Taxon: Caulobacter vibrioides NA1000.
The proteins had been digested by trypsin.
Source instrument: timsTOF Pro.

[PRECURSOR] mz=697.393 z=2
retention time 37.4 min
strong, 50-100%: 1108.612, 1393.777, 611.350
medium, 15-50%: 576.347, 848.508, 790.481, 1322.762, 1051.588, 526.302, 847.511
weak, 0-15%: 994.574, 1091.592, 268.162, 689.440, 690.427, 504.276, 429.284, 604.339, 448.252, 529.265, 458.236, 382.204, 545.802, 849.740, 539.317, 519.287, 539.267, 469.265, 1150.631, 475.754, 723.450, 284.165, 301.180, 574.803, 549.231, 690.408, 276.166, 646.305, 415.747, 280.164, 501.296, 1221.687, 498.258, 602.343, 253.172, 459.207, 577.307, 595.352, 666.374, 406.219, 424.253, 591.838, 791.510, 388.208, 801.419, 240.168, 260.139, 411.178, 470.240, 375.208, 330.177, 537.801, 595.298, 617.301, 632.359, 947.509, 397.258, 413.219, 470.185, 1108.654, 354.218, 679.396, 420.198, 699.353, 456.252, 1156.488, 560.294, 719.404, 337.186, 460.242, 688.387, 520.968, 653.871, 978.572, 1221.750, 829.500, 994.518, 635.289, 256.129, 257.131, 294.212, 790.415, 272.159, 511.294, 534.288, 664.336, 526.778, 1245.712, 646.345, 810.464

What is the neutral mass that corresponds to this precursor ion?
The m/z less the proton mass (1.00728), all multiplied by 2, is 1392.771 Da.

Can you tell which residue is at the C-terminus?
Lysine, i.e. K.

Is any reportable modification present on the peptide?
No, none to report.

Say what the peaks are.
y4	429.28
y5	576.35
y6	689.44
y7	790.48
y8	847.51
y8^2	424.25
y9	994.57
y10	1051.59
y10^2	526.30
y11	1108.61
y12	1221.69
y12^2	611.35
y13	1322.76
b12	1150.63
y3-NH3	284.17
y8-H2O	829.50
y8-NH3^2	415.75
y11-NH3	1091.59
y11-H2O^2	545.80
y12-H2O^2	602.34
b3-H2O	268.16
b5-H2O	382.20
b10-H2O	947.51
prec-H2O^2	688.39
prec	1393.78
int(TLG)	272.16

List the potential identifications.
#1 ATLGGFGTIFKGPK (very strong, 99%)

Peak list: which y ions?
y4, y5, y6, y7, y8, y9, y10, y11, y12 and y13.